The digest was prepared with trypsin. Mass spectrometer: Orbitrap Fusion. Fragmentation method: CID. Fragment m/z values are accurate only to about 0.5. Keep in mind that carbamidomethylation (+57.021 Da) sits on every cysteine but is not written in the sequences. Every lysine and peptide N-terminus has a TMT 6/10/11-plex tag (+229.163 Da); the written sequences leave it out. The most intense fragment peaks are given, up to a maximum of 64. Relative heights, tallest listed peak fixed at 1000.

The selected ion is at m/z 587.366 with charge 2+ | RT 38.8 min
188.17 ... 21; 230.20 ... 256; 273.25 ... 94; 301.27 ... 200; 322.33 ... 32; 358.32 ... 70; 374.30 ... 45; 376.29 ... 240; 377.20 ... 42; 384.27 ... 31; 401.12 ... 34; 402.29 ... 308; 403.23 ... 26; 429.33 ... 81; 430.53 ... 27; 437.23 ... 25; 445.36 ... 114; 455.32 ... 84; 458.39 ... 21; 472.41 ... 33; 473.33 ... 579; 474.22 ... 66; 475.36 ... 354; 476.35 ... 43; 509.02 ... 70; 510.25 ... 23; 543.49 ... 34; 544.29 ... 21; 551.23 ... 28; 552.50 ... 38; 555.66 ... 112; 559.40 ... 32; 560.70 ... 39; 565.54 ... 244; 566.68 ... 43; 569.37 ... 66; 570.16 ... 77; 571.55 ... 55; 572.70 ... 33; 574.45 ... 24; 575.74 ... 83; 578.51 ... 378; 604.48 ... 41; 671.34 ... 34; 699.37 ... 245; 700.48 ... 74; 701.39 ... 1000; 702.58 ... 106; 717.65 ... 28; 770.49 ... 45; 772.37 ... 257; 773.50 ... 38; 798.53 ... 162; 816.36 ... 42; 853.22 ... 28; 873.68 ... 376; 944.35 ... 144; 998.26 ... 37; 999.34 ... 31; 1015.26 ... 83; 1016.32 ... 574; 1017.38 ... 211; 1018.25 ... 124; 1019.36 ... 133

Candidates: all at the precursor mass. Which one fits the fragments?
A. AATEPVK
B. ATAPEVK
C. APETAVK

The answer is B.

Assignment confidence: high, 99%
Peak labels:
y4 701.39
b3 473.33
parent-H2O++ 578.51
y6 873.68
y2 475.36
b2 402.29
y5 772.37
b5 699.37
y1 376.29
b1 301.27
b6 798.53
a3 445.36
y4 iso1 702.58
a1 273.25
b3-H2O 455.32
b5 iso1 700.48
y1-H2O 358.32
b3 iso1 474.22
a6 770.49
a2 374.30
y2 iso1 476.35
y1 iso1 377.20
y3 604.48
y5 iso1 773.50
b4-H2O 552.50
b2-H2O 384.27
b2 iso1 403.23
y2-NH3 458.39